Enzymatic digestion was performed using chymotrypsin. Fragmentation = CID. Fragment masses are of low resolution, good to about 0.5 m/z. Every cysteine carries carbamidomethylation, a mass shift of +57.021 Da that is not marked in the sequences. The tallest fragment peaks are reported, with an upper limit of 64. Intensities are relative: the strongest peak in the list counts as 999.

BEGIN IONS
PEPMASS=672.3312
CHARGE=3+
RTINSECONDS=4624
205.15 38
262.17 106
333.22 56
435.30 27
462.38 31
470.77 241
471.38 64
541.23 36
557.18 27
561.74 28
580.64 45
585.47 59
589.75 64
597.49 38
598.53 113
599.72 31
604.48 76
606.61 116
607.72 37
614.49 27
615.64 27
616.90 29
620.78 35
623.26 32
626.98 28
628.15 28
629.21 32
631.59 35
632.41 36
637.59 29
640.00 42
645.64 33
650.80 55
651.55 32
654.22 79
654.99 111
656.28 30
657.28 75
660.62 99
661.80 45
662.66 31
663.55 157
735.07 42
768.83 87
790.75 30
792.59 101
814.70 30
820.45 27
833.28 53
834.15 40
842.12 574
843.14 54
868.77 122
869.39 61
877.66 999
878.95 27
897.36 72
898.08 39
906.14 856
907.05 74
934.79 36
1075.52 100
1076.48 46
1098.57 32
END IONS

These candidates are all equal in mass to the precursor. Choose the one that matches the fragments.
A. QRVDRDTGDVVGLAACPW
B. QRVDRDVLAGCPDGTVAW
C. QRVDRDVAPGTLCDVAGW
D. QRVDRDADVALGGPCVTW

Choice C, QRVDRDVAPGTLCDVAGW.

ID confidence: high
Assigned peaks: 205.15 y1 | 262.17 y2 | 333.22 y3 | 435.30 b7 2+ | 470.77 b8 2+ | 598.53 b11 2+ | 654.99 b12 2+ | 735.07 b13 2+ | 792.59 b14 2+ | 820.45 y7 | 842.12 b15 2+ | 868.77 b16-H2O 2+ or b16-NH3 2+ | 877.66 b16 2+ | 906.14 b17 2+ | 1075.52 y10 | 1076.48 y10 isotope